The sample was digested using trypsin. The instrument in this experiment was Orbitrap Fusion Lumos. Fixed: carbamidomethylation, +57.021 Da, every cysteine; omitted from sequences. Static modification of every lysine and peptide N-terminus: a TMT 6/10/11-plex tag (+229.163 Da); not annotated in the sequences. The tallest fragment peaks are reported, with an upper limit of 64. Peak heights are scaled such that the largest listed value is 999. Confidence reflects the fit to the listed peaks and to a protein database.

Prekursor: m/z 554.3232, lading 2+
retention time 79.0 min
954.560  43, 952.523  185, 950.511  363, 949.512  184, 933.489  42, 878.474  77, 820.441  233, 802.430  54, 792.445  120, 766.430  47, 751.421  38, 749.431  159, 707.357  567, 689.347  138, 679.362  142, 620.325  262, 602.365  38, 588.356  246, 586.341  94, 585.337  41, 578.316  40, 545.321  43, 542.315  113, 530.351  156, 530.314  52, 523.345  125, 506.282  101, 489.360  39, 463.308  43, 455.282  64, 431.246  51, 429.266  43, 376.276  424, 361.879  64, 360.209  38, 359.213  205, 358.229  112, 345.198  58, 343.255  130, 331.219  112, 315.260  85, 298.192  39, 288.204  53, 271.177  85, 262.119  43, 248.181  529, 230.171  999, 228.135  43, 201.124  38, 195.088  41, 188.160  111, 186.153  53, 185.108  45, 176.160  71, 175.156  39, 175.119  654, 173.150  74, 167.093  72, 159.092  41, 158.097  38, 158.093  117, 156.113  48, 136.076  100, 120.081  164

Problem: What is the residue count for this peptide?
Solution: Residue count: 7.

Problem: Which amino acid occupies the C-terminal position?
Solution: Arginine, R.

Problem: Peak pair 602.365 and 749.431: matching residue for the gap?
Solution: For a gap of 147.066, the match is phenylalanine (F), with residue mass 147.068.

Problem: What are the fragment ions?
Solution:
175.12: y1 +R
288.20: y2 +I
602.37: y5 +NSL
749.43: y6 +F
359.21: b1 +E
506.28: b2 +F
620.33: b3 +N
707.36: b4 +S
820.44: b5 +L
158.09: y1-17
271.18: y2-17
585.34: y5-17
689.35: b4-18
802.43: b5-18
331.22: a1
679.36: a4
792.45: a5
545.32: precursor-18(2+)
120.08: imm. F
230.17: cleaved tag

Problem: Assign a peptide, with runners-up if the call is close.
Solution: EFNSLIR
Chance of being right: 0.99
Close rivals: none in contention

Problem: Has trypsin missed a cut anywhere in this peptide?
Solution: No, none.